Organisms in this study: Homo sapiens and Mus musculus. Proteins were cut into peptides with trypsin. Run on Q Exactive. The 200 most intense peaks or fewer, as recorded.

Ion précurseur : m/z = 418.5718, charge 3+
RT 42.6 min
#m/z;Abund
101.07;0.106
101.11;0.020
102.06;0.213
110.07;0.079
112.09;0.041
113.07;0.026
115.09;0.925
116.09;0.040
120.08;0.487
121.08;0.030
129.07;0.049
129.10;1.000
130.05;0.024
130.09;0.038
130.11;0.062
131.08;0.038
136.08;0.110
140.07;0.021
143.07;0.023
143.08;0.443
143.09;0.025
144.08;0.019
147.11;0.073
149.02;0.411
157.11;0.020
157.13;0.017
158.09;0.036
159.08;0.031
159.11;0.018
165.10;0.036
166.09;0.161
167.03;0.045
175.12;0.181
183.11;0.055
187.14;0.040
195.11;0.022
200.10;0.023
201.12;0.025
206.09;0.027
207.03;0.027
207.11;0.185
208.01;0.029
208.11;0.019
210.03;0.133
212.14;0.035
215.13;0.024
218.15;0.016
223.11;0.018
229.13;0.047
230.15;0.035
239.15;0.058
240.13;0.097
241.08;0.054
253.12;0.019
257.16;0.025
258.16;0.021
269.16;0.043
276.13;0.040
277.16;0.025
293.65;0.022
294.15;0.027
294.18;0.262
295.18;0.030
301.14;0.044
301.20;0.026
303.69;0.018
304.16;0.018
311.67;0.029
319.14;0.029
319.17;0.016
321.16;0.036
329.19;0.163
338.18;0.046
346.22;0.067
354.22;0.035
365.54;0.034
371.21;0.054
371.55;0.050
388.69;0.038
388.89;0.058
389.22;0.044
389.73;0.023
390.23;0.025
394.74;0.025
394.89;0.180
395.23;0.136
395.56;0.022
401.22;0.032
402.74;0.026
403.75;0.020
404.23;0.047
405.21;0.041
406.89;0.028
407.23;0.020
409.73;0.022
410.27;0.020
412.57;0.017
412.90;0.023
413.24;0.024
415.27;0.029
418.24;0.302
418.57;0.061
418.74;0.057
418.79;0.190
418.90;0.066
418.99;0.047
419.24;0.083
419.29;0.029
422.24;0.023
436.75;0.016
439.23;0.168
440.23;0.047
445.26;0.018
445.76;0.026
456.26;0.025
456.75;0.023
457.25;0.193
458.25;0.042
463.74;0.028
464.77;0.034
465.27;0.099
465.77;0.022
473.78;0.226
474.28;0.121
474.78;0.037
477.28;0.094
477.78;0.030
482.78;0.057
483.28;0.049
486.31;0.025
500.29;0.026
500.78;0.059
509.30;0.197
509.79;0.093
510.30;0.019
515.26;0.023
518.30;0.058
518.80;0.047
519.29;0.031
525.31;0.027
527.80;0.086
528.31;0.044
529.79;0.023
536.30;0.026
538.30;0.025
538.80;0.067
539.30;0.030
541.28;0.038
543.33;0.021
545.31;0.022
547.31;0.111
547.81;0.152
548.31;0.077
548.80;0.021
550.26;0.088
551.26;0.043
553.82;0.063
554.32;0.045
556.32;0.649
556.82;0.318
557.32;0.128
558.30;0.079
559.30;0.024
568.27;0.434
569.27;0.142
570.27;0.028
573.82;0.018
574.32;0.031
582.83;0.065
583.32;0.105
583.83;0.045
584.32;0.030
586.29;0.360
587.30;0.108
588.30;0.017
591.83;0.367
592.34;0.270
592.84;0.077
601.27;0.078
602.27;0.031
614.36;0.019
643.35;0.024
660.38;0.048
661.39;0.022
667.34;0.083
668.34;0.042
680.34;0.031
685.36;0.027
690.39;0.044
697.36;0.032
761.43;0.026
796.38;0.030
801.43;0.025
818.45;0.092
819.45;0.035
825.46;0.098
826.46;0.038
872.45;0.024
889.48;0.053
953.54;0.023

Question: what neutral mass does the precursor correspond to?
Mass (neutral) 1252.694 Da, computed as (m/z − 1.00728) × 3.

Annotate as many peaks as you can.
101.07 immonium Q, 101.11 immonium K, 115.09 a2, 116.09 a2 iso1, 120.08 immonium F, 121.08 immonium F iso1, 143.08 b2, 144.08 b2 iso1, 166.09 y1, 200.10 b3, 277.16 y2-17, 294.18 y2, 295.18 y2 iso1, 371.21 y9^3+, 371.55 y9^3+ iso1, 394.89 y10^3+, 395.23 y10^3+ iso1, 395.56 y10^3+ iso2, 404.23 y3-18, 405.21 y3-17, 412.57 p-18^3+, 412.90 p-17^3+, 413.24 y6^2+, 415.27 internal GTKK, 418.57 p^3+, 418.90 p^3+ iso1, 419.24 p^3+ iso2, 422.24 y3, 477.28 y7^2+, 477.78 y7^2+ iso1, 486.31 internal TKKQ, 519.29 y8-17^2+, 527.80 y8^2+, 528.31 y8^2+ iso1, 536.30 b10-17^2+, 547.31 y9-18^2+, 547.81 y9-17^2+, 548.31 y9-17^2+ iso1, 556.32 y9^2+, 556.82 y9^2+ iso1, 557.32 y9^2+ iso2, 582.83 y10-18^2+, 583.32 y10-17^2+, 583.83 y10-17^2+ iso1, 591.83 y10^2+, 592.34 y10^2+ iso1, 592.84 y10^2+ iso2, 680.34 y5-17, 697.36 y5, 825.46 y6, 826.46 y6 iso1

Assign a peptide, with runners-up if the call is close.
AAGTKKQFQKF [99%]